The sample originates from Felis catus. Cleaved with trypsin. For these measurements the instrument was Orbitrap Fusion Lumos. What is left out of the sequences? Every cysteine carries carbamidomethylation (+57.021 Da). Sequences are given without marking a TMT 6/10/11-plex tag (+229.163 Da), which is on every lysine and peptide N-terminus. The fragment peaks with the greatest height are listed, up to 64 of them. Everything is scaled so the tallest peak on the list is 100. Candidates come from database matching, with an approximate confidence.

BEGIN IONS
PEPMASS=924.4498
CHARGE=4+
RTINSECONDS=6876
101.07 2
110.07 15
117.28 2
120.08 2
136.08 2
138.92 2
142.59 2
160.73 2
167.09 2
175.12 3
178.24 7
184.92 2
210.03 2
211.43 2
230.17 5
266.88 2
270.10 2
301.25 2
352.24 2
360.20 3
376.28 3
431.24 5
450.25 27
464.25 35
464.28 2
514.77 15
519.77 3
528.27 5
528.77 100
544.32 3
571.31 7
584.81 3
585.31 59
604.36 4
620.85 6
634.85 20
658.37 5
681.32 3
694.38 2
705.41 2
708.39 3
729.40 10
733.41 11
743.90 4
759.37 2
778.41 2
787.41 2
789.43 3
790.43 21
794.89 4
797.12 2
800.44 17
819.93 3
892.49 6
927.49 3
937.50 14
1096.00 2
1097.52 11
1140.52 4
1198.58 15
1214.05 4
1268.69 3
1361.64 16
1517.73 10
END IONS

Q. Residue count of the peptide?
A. Number of residues: 32.

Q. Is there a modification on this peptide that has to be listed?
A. No.

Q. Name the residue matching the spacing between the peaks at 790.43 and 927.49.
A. The spacing comes out at 137.06. That corresponds to histidine (H), residue mass 137.06.

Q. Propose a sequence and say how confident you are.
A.
1) VFQEGHELVFASTTESDAGVYTCHAANLAGQR (99%)

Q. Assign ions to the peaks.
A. 528.77 is b7++, 585.31 is b8++, 464.25 is b6++, 790.43 is b5+, 634.85 is b9++, 800.44 is y8+, 1361.64 is y12+, 110.07 is immonium H, 1198.58 is y11+, 937.50 is y9+, 733.41 is b4+, 1097.52 is y10+, 729.40 is y7+, 1517.73 is y14+, 658.37 is y6+, 431.24 is y4+, 230.17 is whole tag, 794.89 is y15++, 604.36 is b3+, 1140.52 is y22++, 743.90 is b11++, 1214.05 is y23++, 1268.69 is b9+, 519.77 is b7-H2O++, 681.32 is y12++, 175.12 is y1+, 544.32 is y5+, 927.49 is b6+, 360.20 is y3+, 708.39 is b10++, 787.41 is b12++, 136.08 is immonium Y, 1096.00 is y21-H2O++, 705.41 is a4+, 759.37 is y14++, 301.25 is a1+, 120.08 is immonium F, 778.41 is b12-H2O++, 101.07 is immonium Q

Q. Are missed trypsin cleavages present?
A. Missed cleavages: none.

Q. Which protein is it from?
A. Protein tyrosine kinase 7 (inactive) (PTK7, A0ABI8AJ83), residues 369 to 400.

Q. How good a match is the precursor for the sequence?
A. From the calculated m/z, 924.4494, an error of +0.4 ppm follows.

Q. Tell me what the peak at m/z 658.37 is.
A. The ion y6+ gives the peak at m/z 658.37; it corresponds to the last 6 residues (NLAGQR), charge 1+.